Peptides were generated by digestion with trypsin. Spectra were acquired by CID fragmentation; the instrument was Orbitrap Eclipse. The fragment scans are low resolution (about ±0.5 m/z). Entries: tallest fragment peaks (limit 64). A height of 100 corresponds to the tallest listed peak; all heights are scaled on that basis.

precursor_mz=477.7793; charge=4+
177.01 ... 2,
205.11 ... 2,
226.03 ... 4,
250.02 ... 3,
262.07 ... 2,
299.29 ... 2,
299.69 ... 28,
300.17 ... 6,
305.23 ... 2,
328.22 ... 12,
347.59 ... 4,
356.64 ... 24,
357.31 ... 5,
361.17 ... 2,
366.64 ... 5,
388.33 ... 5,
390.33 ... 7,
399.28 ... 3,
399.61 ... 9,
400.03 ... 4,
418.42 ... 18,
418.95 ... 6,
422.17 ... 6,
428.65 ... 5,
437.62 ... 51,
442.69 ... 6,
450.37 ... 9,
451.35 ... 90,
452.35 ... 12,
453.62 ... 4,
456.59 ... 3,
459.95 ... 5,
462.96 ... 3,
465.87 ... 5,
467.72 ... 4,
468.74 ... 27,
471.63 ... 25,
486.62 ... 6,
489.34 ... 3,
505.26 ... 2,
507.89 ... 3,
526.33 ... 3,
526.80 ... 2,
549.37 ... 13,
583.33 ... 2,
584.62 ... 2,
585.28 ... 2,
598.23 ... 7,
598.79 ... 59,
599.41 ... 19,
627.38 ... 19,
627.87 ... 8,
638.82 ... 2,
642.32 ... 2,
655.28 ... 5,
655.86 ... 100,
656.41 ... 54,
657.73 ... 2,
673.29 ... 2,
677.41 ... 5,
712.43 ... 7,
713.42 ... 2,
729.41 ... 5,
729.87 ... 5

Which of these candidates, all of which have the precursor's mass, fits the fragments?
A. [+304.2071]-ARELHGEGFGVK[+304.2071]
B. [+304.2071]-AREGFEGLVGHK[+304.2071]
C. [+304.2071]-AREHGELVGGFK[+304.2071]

Candidate C, [+304.2071]-AREHGELVGGFK[+304.2071]. Ion types: b and y; matched: 9 for A, 7 for B and 21 for C.

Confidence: 0.99
Labelled peaks: [(451.35, "y1"), (299.69, "y2²⁺"), (328.22, "y3²⁺"), (712.43, "y4"), (356.64, "y4²⁺"), (549.37, "b7²⁺"), (598.79, "b8²⁺"), (627.38, "b9²⁺"), (655.86, "b10²⁺"), (437.62, "b10³⁺"), (399.61, "b4²⁺ or b8³⁺"), (452.35, "y1+i"), (713.42, "y4+i")]